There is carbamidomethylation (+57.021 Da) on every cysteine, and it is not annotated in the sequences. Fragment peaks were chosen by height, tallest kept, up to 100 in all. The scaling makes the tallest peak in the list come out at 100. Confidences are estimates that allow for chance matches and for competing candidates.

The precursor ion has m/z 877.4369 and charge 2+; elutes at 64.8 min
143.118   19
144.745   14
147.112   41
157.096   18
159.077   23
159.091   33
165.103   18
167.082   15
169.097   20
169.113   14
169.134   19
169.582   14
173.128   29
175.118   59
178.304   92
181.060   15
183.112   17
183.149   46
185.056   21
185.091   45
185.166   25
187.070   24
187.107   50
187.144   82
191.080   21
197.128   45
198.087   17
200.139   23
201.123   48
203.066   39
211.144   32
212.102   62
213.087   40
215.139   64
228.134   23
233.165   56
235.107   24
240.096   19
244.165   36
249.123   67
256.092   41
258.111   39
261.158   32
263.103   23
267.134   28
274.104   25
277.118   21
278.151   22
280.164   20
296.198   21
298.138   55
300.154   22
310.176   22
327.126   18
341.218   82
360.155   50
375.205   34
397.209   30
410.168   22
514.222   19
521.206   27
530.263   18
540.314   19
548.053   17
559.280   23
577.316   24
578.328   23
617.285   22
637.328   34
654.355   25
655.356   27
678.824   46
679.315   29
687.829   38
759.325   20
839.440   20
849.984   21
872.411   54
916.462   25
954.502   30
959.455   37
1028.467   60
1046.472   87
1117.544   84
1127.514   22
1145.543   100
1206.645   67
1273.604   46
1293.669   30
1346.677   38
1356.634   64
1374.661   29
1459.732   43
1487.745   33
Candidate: SDDLGRDLSSVQTLFT
Assignment confidence: near certain, 99%
Error: +3.6 ppm | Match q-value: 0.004 | Termini: one end was not made by the enzyme
Peak labels: y2 at 267.134; b2 at 203.066; b7 at 759.325; b8 at 872.411; b9 at 959.455; b10 at 1046.472; b11 at 1145.543; b12 at 1273.604; b13 at 1374.661; b13 2+ at 687.829; b14 at 1487.745; y2-H2O at 249.123; b2-H2O at 185.056; b10-H2O at 1028.467; b11-H2O at 1127.514; b13-H2O at 1356.634; b13-H2O 2+ at 678.824; b13-NH3 2+ at 679.315; a11 at 1117.544; a14 at 1459.732

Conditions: The protein sample was treated with trypsin for digestion. The instrument in this experiment was Orbitrap Fusion Lumos.